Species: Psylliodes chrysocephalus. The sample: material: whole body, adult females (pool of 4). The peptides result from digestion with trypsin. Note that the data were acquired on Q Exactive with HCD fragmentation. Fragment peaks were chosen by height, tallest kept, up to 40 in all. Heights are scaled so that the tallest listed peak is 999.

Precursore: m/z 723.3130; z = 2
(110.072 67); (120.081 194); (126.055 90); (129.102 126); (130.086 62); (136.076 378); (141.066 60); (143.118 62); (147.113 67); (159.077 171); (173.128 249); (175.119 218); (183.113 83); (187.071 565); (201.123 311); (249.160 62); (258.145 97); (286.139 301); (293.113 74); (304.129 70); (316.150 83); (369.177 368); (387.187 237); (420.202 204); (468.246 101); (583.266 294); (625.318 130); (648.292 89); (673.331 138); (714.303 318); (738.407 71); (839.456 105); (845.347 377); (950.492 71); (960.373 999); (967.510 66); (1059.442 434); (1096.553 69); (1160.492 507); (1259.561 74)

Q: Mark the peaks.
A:
175.12 → y1 +R
420.20 → y4 +GGM
583.27 → y5 +Y
714.30 → y6 +M
845.35 → y7 +M
960.37 → y8 +D
1059.44 → y9 +V
1160.49 → y10 +T
1259.56 → y11 +V
187.07 → b2 +GE
286.14 → b3 +V
387.19 → b4 +T
369.18 → b4-H2O
468.25 → b5-H2O
159.08 → a2
258.15 → a3
173.13 → VT-CO internal
183.11 → VT-H2O internal
201.12 → VT internal
316.15 → TVD internal
136.08 → imm(Y)

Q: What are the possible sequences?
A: {"GEVTVDMMYGGMR": "99%"}